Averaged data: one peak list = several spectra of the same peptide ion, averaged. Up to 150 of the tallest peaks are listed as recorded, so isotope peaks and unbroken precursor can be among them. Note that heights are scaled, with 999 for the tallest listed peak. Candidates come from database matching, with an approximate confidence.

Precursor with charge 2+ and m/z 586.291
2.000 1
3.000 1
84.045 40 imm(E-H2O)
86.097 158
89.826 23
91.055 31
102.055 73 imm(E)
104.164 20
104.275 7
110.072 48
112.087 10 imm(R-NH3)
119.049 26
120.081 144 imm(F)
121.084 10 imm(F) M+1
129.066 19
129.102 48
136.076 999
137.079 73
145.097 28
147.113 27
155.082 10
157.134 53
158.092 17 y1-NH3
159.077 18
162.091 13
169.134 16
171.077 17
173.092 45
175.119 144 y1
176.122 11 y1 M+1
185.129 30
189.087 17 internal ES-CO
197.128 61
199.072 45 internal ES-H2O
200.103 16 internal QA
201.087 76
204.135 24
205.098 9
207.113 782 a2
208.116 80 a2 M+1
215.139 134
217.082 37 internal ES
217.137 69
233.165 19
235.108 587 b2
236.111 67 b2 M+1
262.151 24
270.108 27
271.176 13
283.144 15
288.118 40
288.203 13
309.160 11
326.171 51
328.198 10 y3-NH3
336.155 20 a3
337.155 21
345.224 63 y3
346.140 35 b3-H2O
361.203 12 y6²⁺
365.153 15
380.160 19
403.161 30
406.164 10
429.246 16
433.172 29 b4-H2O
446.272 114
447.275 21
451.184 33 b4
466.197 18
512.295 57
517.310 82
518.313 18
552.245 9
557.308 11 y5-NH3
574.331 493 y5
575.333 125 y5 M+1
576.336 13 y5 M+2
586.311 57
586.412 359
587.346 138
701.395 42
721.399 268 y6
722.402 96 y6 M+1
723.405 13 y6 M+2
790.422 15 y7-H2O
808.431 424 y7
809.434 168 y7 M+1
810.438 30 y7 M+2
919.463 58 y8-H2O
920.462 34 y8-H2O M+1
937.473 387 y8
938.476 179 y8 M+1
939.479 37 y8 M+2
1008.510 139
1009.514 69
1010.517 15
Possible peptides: {"SFESFTQAVR": 0.95}
Theoretical neutral mass: 1170.5669 Da
Share of listed intensity explained: 57%
Order taken from the database: S1-F2, T6-Q7, A8-V9

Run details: Sample species: Escherichia coli. Fragmentation method: HCD.